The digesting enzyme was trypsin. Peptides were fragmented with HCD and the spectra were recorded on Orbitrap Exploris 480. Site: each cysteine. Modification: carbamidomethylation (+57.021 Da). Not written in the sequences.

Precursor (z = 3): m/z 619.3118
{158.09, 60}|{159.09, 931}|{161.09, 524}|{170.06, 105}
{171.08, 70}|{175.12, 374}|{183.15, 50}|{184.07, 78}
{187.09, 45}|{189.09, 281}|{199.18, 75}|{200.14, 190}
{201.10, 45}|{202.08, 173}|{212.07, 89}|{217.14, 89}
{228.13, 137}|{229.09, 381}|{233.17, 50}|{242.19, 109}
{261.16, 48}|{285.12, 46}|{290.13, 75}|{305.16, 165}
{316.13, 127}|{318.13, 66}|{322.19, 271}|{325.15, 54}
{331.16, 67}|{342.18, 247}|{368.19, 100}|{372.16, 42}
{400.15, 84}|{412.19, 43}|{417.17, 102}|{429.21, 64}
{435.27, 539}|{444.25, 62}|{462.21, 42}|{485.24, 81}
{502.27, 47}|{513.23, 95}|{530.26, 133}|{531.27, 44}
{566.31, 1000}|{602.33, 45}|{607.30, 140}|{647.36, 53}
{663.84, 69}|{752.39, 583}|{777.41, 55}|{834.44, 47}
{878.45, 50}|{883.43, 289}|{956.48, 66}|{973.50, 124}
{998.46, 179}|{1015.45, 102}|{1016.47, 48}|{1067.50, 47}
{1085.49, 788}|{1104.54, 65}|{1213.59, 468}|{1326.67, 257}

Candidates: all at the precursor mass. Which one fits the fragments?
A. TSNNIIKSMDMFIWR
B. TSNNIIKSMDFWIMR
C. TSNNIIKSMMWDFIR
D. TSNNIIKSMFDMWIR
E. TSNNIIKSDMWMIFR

Choice E (TSNNIIKSDMWMIFR).

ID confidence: 99%
Ion assignments: y4 at 566.31; immonium W at 159.09; y8 at 1085.49; y5 at 752.39; y3 at 435.27; a2 at 161.09; y9 at 1213.59; int NN at 229.09; y1 at 175.12; y6 at 883.43; b2 at 189.09; y2 at 322.19; y10 at 1326.67; int NNI at 342.18; int NI-28 at 200.14; y7 at 998.46; int SN at 202.08; y2-17 at 305.16; y9^2 at 607.30; int NI at 228.13; b5 at 530.26; int SNN at 316.13; b9 at 973.50; int IK at 242.19; b4 at 417.17; y5-17^2 at 368.19; b5-17 at 513.23; b4-17 at 400.15; int SN-18 at 184.07; int MW-28 at 290.13; b2-18 at 171.08; y10^2 at 663.84; int KSD at 331.16; b9-17 at 956.48; int MW at 318.13; b10 at 1104.54; int SNNI at 429.21; y1-17 at 158.09; y12^2 at 777.41; int IF-28 at 233.17; int IF at 261.16; b3-18 at 285.12; int NN-28 at 201.10